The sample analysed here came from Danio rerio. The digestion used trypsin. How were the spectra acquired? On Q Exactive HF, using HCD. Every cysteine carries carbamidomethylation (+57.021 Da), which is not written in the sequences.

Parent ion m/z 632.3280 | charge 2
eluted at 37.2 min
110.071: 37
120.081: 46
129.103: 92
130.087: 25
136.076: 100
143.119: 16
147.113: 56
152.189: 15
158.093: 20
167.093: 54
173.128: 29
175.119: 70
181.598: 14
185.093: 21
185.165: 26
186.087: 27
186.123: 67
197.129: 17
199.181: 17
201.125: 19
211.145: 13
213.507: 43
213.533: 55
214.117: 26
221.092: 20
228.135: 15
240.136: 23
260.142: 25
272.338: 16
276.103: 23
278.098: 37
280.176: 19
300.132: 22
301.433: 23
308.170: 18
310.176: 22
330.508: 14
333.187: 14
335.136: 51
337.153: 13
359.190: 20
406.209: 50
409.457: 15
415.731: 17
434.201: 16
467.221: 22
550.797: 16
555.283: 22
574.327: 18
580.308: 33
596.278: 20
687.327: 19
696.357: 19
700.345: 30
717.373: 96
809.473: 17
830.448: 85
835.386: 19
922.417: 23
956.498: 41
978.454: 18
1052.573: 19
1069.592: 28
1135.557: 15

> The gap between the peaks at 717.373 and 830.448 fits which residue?
Observed 113.075, residue mass 113.084, matched to leucine or isoleucine (L/I).

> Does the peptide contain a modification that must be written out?
No reportable modification.

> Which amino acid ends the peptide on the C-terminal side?
R, arginine.

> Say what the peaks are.
m/z 175.12: y1 +R
m/z 467.22: y3 +YE
m/z 580.31: y4 +L
m/z 717.37: y5 +H
m/z 359.19: y5²⁺
m/z 830.45: y6 +I
m/z 415.73: y6²⁺
m/z 550.80: y9²⁺ +GNV
m/z 221.09: b2 +YG
m/z 335.14: b3 +N
m/z 434.20: b4 +V
m/z 158.09: y1-NH3
m/z 700.35: y5-NH3
m/z 406.21: a4
m/z 110.07: imm(H)
m/z 136.08: imm(Y)

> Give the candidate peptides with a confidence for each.
YGNVIHLYER
Chance of being right: 99%
Alternative assignments: n/a